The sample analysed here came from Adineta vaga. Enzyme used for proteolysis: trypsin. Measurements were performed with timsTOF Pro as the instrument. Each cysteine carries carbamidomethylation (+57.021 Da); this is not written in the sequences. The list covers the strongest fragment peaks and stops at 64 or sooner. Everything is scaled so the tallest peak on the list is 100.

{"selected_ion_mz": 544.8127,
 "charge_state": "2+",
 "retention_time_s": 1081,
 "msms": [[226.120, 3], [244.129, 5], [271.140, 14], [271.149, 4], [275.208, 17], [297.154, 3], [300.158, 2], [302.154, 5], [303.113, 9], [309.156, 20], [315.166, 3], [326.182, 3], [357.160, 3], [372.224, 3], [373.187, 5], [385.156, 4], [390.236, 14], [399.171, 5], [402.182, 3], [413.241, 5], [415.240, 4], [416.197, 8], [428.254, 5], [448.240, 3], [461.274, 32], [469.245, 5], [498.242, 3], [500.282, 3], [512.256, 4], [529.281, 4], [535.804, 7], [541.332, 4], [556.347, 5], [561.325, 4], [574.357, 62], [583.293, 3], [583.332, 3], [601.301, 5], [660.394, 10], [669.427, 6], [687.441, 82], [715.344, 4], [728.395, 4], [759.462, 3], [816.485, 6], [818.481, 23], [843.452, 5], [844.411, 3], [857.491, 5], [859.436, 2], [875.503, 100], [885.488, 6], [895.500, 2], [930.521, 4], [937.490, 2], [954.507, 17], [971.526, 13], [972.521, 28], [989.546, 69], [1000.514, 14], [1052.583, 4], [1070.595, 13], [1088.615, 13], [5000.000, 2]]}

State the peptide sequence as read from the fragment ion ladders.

Since the precursor at m/z 544.8127 has charge 2+, its neutral mass is 1087.611 Da.

y series, read from the C-terminus, beginning at water plus a proton (19.018):
y2 275.208: +256.190 = maybe K + K
y3 390.236: +115.028 = D
y4 461.274: +71.038 = A
y5 574.357: +113.083 = L/I
y6 687.441: +113.084 = L/I
y7 818.481: +131.040 = M
y8 875.503: +57.022 = G
y9 989.546: +114.043 = N
The whole peptide (MH+) lies 99.07 above the last y ion, matching V

b series from the N-terminal end, starting value H+ (1.007):
b ion 271.140: +270.133 = possibly N + R
b ion 402.182: +131.042 = M

From these steps alone: VNGMLLAD{256.190}. L = Leu or Ile.

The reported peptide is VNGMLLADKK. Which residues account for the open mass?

256.190 Da is KK, whose residues add up to 256.190.
Total: 1087.606 Da calculated, 1087.611 Da from the precursor.

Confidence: almost certain, 99%
Peak annotations:
| m/z | ion |
|---|---|
| 275.21 | y2 |
| 390.24 | y3 |
| 461.27 | y4 |
| 574.36 | y5 |
| 687.44 | y6 |
| 818.48 | y7 |
| 875.50 | y8 |
| 989.55 | y9 |
| 271.14 | b3 |
| 402.18 | b4 |
| 372.22 | y3-H2O |
| 556.35 | y5-H2O |
| 669.43 | y6-H2O |
| 857.49 | y8-H2O |
| 972.52 | y9-NH3 |
| 385.16 | b4-NH3 |
| 498.24 | b5-NH3 |
| 535.80 | precursor-H2O^2 |
| 1088.62 | precursor |
| 244.13 | int DK |
| 300.16 | int LAD |
| 302.15 | int GML |
| 303.11 | int NGM |
| 315.17 | int ADK |
| 413.24 | int LLAD |
| 415.24 | int GMLL |
| 416.20 | int NGML |
| 428.25 | int LADK |